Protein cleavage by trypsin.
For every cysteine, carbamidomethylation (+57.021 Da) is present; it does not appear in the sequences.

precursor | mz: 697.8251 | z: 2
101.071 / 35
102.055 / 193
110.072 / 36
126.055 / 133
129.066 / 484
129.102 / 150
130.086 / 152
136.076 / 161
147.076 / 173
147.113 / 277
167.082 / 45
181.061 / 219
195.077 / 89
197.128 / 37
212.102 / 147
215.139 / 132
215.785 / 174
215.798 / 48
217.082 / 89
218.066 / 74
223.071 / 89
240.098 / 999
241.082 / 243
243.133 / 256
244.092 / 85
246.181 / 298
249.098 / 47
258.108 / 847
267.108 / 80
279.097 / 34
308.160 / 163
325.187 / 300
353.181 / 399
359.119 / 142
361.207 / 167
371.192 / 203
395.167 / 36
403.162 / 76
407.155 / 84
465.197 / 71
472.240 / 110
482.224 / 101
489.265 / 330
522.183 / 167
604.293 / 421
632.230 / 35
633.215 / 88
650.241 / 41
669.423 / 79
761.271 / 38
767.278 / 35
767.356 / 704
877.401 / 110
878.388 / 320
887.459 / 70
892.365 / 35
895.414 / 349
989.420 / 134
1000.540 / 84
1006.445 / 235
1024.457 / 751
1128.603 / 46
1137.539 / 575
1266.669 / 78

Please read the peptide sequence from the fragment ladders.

A neutral mass of 1393.636 Da follows from the precursor at m/z 697.8251 with charge 2+.

y series | from C-terminus | start H2O + H+ (19.018):
y1 147.113: +128.095 = K
y2 246.181: +99.068 = V
y3 361.207: +115.026 = D
y4 489.265: +128.058 = Q
y5 604.293: +115.028 = D
y6 767.356: +163.063 = Y
y7 895.414: +128.058 = Q
y8 1024.457: +129.043 = E
y9 1137.539: +113.082 = L/I
Difference between MH+ and the last y ion: 257.10 = perhaps A + W, or E + Q (order unknown)

Series: b; read from: N-terminus; start: a proton (1.007):
b2 258.108: +257.101 = perhaps A + W, or C(+57.02) + P, or E + Q (order unknown)
b3 371.192: +113.084 = L/I

That gives <257.101>LEQYDQDVK; these steps do not settle the rest. L is written for L/I.

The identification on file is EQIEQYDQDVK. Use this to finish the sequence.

The gap of 257.101 is EQ, calculated 257.101.
The peptide's calculated mass is 1393.636 Da.

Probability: 99%
Identified fragments: imm(Q) = 101.071, a1 = 102.055, y1-H2O = 129.102, y1-NH3 = 130.086, imm(Y) = 136.076, y1 = 147.113, int IE-CO = 215.139, b2-H2O = 240.098, b2-NH3 = 241.082, int IE = 243.133, int DQ = 244.092, y2 = 246.181, b2 = 258.108, int YD = 279.097, b3-H2O = 353.181, int DQD = 359.119, y3 = 361.207, b3 = 371.192, int QYD = 407.155, y4-NH3 = 472.240, b4-H2O = 482.224, y4 = 489.265, int YDQD = 522.183, y5 = 604.293, y6 = 767.356, y7-H2O = 877.401, y7-NH3 = 878.388, y7 = 895.414, y8-H2O = 1006.445, y8 = 1024.457, y9 = 1137.539